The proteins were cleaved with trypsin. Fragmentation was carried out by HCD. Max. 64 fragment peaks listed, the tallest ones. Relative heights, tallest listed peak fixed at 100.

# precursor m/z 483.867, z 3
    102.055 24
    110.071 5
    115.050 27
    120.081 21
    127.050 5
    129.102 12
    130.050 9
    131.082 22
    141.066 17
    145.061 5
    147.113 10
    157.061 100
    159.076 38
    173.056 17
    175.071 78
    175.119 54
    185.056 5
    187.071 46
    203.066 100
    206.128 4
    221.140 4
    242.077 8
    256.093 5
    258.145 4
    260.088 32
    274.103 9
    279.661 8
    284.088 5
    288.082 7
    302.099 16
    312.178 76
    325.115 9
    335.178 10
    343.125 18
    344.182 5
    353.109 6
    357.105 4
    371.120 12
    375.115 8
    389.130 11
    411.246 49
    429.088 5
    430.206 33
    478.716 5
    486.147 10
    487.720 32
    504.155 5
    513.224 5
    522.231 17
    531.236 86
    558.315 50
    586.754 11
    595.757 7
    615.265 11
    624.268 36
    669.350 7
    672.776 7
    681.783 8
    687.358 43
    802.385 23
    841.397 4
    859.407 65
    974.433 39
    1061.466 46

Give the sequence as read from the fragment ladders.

With m/z 483.867 and charge 3+, the precursor has a neutral mass of 1448.579 Da.

y series, reading in from the C-terminus, initial value water plus a proton (19.018):
y1 175.119: +156.101 = R
y2 312.178: +137.059 = H
y3 411.246: +99.068 = V
y4 558.315: +147.069 = F
y5 687.358: +129.043 = E
y6 802.385: +115.027 = D
y7 859.407: +57.022 = G
y8 974.433: +115.026 = D
y9 1061.466: +87.033 = S
Beyond the last y ion, up to the whole peptide (MH+): 388.12 = a gap, not read here

b ladder from the N-terminus, baseline proton = 1.007:
b2 203.066: +202.059 = possibly A + M, or D + S (order not shown)
b3 260.088: +57.022 = G
b4 389.130: +129.042 = E

These steps get as far as [202.059 Da]GESDGDEFVHR, leaving the gaps open.

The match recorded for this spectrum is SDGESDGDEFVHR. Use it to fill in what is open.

SD weighs 202.059, for the gap of 202.059.
The peptide's calculated mass is 1448.580 Da.

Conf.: 99%
Fragment annotation:
immonium E: 102.06
immonium H: 110.07
immonium F: 120.08
internal DG-28: 145.06
internal GE-28: 159.08
internal DG: 173.06
a2: 175.07
y1: 175.12
b2-18: 185.06
internal GE: 187.07
b2: 203.07
y3^2: 206.13
b3-18: 242.08
internal GES-18: 256.09
b3: 260.09
internal GES: 274.10
y4^2: 279.66
internal DGE-18: 284.09
internal DGD: 288.08
internal DGE: 302.10
y2: 312.18
y5-18^2: 335.18
y5^2: 344.18
b4-18: 371.12
internal SDGD: 375.12
b4: 389.13
y3: 411.25
y7^2: 430.21
y8-18^2: 478.72
y8^2: 487.72
y9-18^2: 522.23
y9^2: 531.24
y4: 558.32
y10-18^2: 586.75
y10^2: 595.76
y11-18^2: 615.27
y11^2: 624.27
y5-18: 669.35
y12-18^2: 672.78
y12^2: 681.78
y5: 687.36
y6: 802.39
y7-18: 841.40
y7: 859.41
y8: 974.43
y9: 1061.47